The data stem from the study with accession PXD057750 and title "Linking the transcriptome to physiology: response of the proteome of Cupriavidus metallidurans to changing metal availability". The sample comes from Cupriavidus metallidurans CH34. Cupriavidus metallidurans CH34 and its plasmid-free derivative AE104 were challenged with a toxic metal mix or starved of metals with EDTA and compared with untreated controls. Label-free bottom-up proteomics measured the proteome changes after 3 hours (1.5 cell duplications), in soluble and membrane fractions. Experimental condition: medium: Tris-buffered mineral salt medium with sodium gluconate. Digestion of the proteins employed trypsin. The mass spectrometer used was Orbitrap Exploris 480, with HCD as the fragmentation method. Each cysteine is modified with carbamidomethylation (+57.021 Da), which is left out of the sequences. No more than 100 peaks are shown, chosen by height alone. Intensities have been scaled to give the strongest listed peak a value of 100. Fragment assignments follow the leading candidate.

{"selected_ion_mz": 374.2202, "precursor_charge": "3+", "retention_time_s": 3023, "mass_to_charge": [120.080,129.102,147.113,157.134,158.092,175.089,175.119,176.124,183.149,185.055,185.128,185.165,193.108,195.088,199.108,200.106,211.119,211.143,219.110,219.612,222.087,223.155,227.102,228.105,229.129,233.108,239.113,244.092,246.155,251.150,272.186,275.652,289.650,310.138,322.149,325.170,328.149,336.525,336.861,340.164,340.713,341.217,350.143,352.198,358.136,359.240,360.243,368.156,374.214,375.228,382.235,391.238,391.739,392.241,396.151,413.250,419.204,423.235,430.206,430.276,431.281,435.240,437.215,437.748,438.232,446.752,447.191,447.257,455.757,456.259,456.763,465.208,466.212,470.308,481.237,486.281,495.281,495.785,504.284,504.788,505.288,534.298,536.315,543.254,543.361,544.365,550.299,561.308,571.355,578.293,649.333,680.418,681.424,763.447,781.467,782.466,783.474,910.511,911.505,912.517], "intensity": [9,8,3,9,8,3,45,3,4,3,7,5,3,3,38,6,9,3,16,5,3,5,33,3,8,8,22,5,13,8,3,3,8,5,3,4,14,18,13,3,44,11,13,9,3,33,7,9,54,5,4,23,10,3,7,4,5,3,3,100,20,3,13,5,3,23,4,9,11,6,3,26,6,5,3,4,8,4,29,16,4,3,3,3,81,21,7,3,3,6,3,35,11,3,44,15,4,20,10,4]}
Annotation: int. LA-CO = 157.134, y1-NH3 = 158.092, y1 = 175.119, y1 13C = 176.124, a2 = 183.149, int. LA = 185.128, int. PE-CO = 199.108, int. TH-CO = 211.119, b2 = 211.143, int. HL-CO = 223.155, int. PE = 227.102, int. PE 13C = 228.105, y2-NH3 = 229.129, int. TH = 239.113, y2 = 246.155, int. HL = 251.150, y5²⁺ = 272.186, b5²⁺ = 289.650, int. PET-H2O = 310.138, int. PET = 328.149, y9³⁺ = 336.525, y9³⁺ 13C = 336.861, y6²⁺ = 340.713, y6²⁺ 13C = 341.217, int. ETH-H2O = 350.143, int. THL = 352.198, y3 = 359.240, y3 13C = 360.243, int. ETH = 368.156, y7-H2O²⁺ = 382.235, y7²⁺ = 391.238, y7²⁺ 13C = 391.739, y7²⁺ 13C2 = 392.241, y4-NH3 = 413.250, int. THLA = 423.235, y4 = 430.276, y4 13C = 431.281, y8-H2O²⁺ = 446.752, y8-H2O²⁺ 13C = 447.257, y8²⁺ = 455.757, y8²⁺ 13C = 456.259, y8²⁺ 13C2 = 456.763, int. PETH = 465.208, int. PETH 13C = 466.212, int. ETHL = 481.237, y9-H2O²⁺ = 495.281, y9-H2O²⁺ 13C = 495.785, y9²⁺ = 504.284, y9²⁺ 13C = 504.788, y9²⁺ 13C2 = 505.288, y5 = 543.361, y5 13C = 544.365, a5 = 550.299, b5 = 578.293, int. PETHLA = 649.333, y6 = 680.418, y6 13C = 681.424, y7 = 781.467, y7 13C = 782.466, y7 13C2 = 783.474, y8 = 910.511
Interpretation: LPETHLALAR
Estimated confidence: 99%
Modified residues: none; Molecular formula: C50H85N15O14; Error: -1.1 ppm; Precursor neutral mass: 1119.639 Da; Order not fixed by the main ion series: none